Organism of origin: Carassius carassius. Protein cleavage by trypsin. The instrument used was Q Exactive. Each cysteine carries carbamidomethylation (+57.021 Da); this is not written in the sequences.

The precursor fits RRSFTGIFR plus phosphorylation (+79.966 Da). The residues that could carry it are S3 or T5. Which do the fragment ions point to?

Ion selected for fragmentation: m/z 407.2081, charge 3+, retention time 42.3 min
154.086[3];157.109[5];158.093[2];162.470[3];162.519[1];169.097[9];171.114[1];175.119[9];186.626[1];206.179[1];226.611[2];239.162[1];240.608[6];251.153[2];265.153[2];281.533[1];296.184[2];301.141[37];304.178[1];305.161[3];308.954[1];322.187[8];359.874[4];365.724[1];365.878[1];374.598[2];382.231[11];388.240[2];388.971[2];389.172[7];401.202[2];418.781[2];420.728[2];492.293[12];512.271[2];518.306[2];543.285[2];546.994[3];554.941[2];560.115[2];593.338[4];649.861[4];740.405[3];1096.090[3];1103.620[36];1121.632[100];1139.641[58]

b3 2+ at 240.608, y5 at 593.338 and y6 at 740.405 will fit S3 but will not fit T5. The site is S3, and the peptide is written RRS(ph)FTGIFR.

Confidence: confident, 99%
Peak identities:
b2 2+	157.109
y1-NH3	158.093
y1	175.119
b3 2+	240.608
b4-H3PO4 2+	265.153
b2-NH3	296.184
y2-H2O	304.178
y2-NH3	305.161
y2	322.187
b3-H3PO4	382.231
precursor-H2O 3+	401.202
y4	492.293
y5	593.338
y6	740.405